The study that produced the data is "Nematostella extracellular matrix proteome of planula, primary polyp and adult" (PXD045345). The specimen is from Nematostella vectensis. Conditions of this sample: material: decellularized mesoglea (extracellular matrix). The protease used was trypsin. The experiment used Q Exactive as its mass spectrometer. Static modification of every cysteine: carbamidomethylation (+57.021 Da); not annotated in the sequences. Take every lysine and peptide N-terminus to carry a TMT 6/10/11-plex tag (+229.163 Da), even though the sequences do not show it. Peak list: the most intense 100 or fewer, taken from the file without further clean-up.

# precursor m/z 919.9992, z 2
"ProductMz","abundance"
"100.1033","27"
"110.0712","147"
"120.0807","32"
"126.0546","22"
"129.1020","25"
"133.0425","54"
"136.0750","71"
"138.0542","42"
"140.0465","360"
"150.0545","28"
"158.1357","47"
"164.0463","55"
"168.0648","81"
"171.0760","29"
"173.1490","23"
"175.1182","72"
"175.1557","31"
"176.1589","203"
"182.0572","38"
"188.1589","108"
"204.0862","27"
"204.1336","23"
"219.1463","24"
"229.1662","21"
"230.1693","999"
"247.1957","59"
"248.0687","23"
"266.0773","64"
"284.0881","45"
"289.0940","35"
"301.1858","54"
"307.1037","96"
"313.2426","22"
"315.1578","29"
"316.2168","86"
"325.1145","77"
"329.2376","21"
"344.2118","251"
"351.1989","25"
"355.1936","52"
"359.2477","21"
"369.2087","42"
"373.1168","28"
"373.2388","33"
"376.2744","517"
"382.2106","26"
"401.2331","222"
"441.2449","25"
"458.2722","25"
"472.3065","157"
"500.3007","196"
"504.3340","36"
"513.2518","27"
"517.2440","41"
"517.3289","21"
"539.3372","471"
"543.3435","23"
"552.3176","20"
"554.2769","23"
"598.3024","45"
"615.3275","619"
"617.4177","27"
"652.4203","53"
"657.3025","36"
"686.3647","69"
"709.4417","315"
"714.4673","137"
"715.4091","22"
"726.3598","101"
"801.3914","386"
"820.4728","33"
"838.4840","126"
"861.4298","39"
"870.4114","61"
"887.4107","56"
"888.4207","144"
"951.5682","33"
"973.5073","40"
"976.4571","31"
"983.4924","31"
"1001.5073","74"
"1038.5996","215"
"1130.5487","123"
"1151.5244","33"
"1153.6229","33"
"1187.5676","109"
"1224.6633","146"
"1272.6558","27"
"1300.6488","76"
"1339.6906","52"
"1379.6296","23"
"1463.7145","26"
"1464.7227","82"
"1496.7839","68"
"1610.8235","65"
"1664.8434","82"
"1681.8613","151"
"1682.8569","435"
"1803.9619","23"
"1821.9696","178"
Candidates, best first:
1) NGVDADSIEGIYK (0.99)
Molecular formula: C75[13C]8H133N17[15N]2O27 | Mass error: +0.6 ppm | Intensity explained: 59% | Bond coverage: 12 of 12 | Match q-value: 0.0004 | Protein: Large ribosomal subunit protein uL18 (NEMVEDRAFT_v1g179973, A7RMX8) | Precursor neutral mass: 1837.984 Da
Fragment annotation: 136.0750: immonium Y, 230.1693: tag ion, 316.2168: a1, 344.2118: b1, 359.2477: y1-NH3, 373.2388: a2, 376.2744: y1, 401.2331: b2, 472.3065: a3, 500.3007: b3, 539.3372: y2, 598.3024: b4-NH3, 615.3275: b4, 652.4203: y3, 686.3647: b5, 709.4417: y4, 801.3914: b6, 820.4728: y5-H2O, 838.4840: y5, 870.4114: b7-H2O, 888.4207: b7, 951.5682: y6, 973.5073: a8, 983.4924: b8-H2O, 1001.5073: b8, 1038.5996: y7, 1130.5487: b9, 1153.6229: y8, 1187.5676: b10, 1224.6633: y9, 1272.6558: a11, 1300.6488: b11, 1339.6906: y10, 1463.7145: b12